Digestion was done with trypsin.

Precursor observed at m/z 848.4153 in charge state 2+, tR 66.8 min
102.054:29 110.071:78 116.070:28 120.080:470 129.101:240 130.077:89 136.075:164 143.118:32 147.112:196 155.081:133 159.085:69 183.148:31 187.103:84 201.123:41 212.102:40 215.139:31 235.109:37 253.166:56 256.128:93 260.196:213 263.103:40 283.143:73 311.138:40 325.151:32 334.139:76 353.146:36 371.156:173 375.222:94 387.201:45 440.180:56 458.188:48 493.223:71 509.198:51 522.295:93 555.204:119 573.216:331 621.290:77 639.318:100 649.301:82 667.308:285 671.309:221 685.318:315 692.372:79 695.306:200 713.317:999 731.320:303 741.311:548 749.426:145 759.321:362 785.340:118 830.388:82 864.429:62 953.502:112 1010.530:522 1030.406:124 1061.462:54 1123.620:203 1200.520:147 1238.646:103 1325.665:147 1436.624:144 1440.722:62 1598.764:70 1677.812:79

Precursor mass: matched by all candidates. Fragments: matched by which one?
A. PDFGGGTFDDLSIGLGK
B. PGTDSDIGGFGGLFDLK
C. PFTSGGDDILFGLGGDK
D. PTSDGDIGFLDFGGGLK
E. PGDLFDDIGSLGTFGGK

Answer: B
Series b and y, matched ions: 2 for A, 19 for B, 2 for C, 10 for D and 3 for E.

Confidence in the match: secure, 99%
Labelled peaks: 1010.530 is y10, 120.080 is F immonium, 573.216 is b6, 129.101 is y1-H2O, 260.196 is y2, 1123.620 is y11, 147.112 is y1, 371.156 is b4, 1325.665 is y13, 749.426 is y7, 1436.624 is b15, 155.081 is b2, 555.204 is b6-H2O, 953.502 is y9, 1238.646 is y12, 375.222 is y3, 256.128 is b3, 522.295 is y4, 1598.764 is y16, 1440.722 is y14, 440.180 is b5-H2O, 1061.462 is b12, 458.188 is b5, 353.146 is b4-H2O